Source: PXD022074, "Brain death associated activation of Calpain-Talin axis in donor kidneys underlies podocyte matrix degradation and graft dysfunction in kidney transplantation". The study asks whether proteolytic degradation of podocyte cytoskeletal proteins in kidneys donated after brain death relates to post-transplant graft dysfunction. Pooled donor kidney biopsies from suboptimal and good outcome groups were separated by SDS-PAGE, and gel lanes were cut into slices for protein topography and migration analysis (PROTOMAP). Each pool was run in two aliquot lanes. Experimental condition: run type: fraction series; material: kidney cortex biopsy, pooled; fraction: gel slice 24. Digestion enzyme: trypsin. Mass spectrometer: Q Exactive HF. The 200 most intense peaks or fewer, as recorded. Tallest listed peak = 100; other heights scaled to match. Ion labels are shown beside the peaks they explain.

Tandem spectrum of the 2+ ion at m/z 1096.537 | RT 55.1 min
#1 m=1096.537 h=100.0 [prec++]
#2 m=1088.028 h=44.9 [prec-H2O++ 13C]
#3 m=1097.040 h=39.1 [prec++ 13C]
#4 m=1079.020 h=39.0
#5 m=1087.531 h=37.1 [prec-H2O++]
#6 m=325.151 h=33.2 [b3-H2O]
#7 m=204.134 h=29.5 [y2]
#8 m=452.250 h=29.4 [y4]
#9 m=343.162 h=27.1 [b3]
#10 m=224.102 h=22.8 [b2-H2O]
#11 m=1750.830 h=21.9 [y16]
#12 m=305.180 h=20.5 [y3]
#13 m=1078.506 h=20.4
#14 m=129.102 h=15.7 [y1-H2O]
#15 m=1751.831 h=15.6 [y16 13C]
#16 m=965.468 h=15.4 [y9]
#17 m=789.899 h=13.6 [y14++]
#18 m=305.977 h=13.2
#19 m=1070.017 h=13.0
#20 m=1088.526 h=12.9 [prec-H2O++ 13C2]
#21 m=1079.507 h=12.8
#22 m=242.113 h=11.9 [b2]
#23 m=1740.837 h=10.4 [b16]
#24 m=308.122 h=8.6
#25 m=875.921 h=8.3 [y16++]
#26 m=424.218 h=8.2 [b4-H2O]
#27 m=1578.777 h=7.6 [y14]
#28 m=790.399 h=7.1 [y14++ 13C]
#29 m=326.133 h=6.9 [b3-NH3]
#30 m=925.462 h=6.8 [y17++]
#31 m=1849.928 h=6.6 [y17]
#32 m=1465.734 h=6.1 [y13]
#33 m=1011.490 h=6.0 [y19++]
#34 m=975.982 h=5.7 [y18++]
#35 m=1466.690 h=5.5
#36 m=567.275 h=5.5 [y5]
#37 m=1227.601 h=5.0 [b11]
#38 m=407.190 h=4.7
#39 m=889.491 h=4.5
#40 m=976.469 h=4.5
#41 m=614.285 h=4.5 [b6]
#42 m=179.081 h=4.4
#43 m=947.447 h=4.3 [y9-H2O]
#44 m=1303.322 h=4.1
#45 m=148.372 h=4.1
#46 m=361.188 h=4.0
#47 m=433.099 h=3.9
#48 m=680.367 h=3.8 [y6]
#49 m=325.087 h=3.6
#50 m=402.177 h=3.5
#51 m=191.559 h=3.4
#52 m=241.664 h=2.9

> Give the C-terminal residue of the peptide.
Lysine (K).

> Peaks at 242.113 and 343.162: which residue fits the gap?
Between the peaks lies a gap of 101.049, matching threonine (T), for which the residue mass is 101.048.

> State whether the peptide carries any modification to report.
Yes, list acetylation on the N-terminus.

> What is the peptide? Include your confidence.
{"(ac)-QATVGDINTERPGMLDFTGK": "85%"}

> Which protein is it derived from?
Acyl-CoA-binding protein (DBI, P07108), residues 34 to 53.

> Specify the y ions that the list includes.
y2, y3, y4, y5, y6, y9, y13, y14, y16, y17, y18 and y19.

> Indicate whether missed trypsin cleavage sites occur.
There are none.